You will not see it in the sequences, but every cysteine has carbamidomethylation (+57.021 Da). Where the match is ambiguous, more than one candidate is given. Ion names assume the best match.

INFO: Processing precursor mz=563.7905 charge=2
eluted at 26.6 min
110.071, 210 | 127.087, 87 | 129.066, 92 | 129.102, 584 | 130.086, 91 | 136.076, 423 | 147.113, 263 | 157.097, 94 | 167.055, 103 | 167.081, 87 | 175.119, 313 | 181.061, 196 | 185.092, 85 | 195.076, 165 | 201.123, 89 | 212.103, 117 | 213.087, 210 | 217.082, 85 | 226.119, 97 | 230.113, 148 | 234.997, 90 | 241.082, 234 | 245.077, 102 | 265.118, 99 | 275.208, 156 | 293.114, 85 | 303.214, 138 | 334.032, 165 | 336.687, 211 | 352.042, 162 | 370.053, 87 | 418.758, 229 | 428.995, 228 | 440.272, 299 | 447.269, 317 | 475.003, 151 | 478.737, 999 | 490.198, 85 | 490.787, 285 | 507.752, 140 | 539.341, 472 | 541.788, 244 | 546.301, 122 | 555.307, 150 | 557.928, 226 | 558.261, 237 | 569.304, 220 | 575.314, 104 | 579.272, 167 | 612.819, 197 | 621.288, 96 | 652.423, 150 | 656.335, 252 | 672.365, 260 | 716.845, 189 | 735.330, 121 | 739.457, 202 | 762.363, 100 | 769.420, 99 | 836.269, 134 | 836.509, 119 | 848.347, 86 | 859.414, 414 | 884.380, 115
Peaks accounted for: 147.113 y1; 762.363 y8; 859.414 y9; 478.737 y10++; 129.102 y1-H2O; 130.086 y1-NH3
First choice: LGPPSSPSAADK
Match probability: 0.90
Alternative assignments: none
PTMs: none | Elemental formula: C48H79N13O18 | Theoretical neutral mass: 1125.5666 Da | Mass error: -0.1 ppm | Bond coverage: 4 of 11 | Protein: Protein EFR3 homolog A (Efr3a, Q8BG67) | Protein positions: 215-226 | Protein's organism: Mus musculus | Residues the ladder does not order: L1-G2, S5-D11

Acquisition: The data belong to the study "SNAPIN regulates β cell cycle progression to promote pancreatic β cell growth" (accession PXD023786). Source organism: Mus musculus. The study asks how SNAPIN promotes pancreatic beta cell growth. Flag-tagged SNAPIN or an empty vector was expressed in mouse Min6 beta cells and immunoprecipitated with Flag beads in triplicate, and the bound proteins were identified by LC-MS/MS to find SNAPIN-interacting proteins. The sample: strain: Min6; material: pancreatic beta cell line cells; treatment: anti-Flag pull-down; extract: Flag immunoprecipitation eluate. Proteins were proteolysed with trypsin. Setup: Orbitrap Fusion Lumos, HCD.